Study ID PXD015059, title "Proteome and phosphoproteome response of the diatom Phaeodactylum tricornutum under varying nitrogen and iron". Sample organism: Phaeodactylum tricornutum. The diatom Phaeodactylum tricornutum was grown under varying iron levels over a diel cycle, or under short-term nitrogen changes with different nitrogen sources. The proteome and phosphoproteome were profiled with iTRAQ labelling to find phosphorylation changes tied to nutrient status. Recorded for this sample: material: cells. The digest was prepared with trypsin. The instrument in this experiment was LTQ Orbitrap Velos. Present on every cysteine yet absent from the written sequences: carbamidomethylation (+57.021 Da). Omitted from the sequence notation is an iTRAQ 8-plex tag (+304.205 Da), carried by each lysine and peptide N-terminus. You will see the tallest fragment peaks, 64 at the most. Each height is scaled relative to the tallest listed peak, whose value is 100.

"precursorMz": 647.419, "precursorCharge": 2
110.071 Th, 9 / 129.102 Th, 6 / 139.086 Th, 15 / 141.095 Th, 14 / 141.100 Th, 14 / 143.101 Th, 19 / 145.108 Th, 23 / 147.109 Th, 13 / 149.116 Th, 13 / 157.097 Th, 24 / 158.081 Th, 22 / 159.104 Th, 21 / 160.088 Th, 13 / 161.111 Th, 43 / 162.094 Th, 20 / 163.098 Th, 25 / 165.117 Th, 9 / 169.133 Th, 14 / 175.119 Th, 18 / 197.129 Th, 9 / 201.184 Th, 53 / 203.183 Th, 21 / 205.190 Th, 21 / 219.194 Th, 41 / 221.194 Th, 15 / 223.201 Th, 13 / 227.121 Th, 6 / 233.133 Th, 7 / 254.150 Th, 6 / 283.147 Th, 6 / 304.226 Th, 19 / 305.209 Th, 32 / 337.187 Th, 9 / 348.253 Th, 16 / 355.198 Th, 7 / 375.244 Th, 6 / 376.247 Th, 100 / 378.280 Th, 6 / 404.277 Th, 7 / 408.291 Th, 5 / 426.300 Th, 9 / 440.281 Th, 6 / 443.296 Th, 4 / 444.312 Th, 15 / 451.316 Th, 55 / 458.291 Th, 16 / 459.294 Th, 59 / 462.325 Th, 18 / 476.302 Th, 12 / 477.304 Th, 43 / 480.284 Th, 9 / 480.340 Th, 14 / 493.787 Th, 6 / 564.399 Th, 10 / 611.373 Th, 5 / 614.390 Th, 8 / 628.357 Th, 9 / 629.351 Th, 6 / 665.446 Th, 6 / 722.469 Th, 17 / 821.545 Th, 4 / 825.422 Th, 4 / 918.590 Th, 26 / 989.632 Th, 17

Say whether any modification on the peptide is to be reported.
No, none.

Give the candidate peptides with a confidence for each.
APVGTIK
Est. probability: 99%

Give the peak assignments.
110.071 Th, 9 [?] / 129.102 Th, 6 [?] / 139.086 Th, 15 [?] / 141.095 Th, 14 [?] / 141.100 Th, 14 [?] / 143.101 Th, 19 [?] / 145.108 Th, 23 [?] / 147.109 Th, 13 [?] / 149.116 Th, 13 [?] / 157.097 Th, 24 [?] / 158.081 Th, 22 [?] / 159.104 Th, 21 [?] / 160.088 Th, 13 [?] / 161.111 Th, 43 [?] / 162.094 Th, 20 [?] / 163.098 Th, 25 [?] / 165.117 Th, 9 [?] / 169.133 Th, 14 [?] / 175.119 Th, 18 [?] / 197.129 Th, 9 [?] / 201.184 Th, 53 [?] / 203.183 Th, 21 [?] / 205.190 Th, 21 [?] / 219.194 Th, 41 [?] / 221.194 Th, 15 [?] / 223.201 Th, 13 [?] / 227.121 Th, 6 [?] / 233.133 Th, 7 [?] / 254.150 Th, 6 [PVG internal] / 283.147 Th, 6 [?] / 304.226 Th, 19 [?] / 305.209 Th, 32 [whole tag] / 337.187 Th, 9 [?] / 348.253 Th, 16 [a1] / 355.198 Th, 7 [PVGT internal] / 375.244 Th, 6 [?] / 376.247 Th, 100 [b1] / 378.280 Th, 6 [?] / 404.277 Th, 7 [?] / 408.291 Th, 5 [?] / 426.300 Th, 9 [?] / 440.281 Th, 6 [?] / 443.296 Th, 4 [?] / 444.312 Th, 15 [?] / 451.316 Th, 55 [y1] / 458.291 Th, 16 [?] / 459.294 Th, 59 [?] / 462.325 Th, 18 [?] / 476.302 Th, 12 [?] / 477.304 Th, 43 [?] / 480.284 Th, 9 [?] / 480.340 Th, 14 [?] / 493.787 Th, 6 [?] / 564.399 Th, 10 [y2] / 611.373 Th, 5 [b4-H2O] / 614.390 Th, 8 [?] / 628.357 Th, 9 [?] / 629.351 Th, 6 [?] / 665.446 Th, 6 [y3] / 722.469 Th, 17 [y4] / 821.545 Th, 4 [?] / 825.422 Th, 4 [?] / 918.590 Th, 26 [y6] / 989.632 Th, 17 [?]

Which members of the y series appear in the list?
y1, y2, y3, y4 and y6.

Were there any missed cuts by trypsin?
The peptide contains none.